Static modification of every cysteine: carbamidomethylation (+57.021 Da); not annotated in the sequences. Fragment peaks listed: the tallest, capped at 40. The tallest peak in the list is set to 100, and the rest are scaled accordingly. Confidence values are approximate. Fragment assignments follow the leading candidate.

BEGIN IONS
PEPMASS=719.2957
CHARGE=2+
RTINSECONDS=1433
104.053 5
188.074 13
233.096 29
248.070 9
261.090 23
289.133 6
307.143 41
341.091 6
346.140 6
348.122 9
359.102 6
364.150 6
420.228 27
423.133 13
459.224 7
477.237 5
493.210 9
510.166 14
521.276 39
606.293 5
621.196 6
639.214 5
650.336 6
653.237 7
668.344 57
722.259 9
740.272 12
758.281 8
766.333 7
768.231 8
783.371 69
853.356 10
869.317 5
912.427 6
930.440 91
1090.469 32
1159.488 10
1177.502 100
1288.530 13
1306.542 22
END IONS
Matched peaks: 307.143 is y2 +CK | 420.228 is y3 +L | 521.276 is y4 +T | 668.344 is y5 +F | 783.371 is y6 +D | 930.440 is y7 +F | 1090.469 is y8 +C | 1177.502 is y9 +S | 1306.542 is y10 +E | 261.090 is b2 +ME | 348.122 is b3 +S | 289.133 is y2-H2O | 650.336 is y5-H2O | 912.427 is y7-H2O | 1159.488 is y9-H2O | 1288.530 is y10-H2O | 233.096 is a2 | 248.070 is int. SC | 346.140 is int. DFT-H2O | 364.150 is int. DFT | 423.133 is int. CFD | 477.237 is int. DFTL | 510.166 is int. SCFD | 104.053 is immonium M
Interpretation: MESCFDFTLCK
Match confidence: very high
PTMs: only the fixed ones
Precursor mass error: -0.4 ppm
Intensity explained: 84%
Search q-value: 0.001
Protein match: Exostosin-1 (EXT1, Q16394)
Residues: 100-110
Species: Homo sapiens
Residues the ladder does not order: C10-K11

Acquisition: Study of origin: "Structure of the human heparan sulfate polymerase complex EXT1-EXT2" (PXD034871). Source organism: Homo sapiens. Purified EXT1-EXT2 complex separated by SDS-PAGE, in-gel trypsin digestion; nanoLC (Reprosil C18, 50 min gradient) coupled to Q Exactive Plus, data-dependent top-10 HCD, positive mode. Enzyme used for proteolysis: trypsin.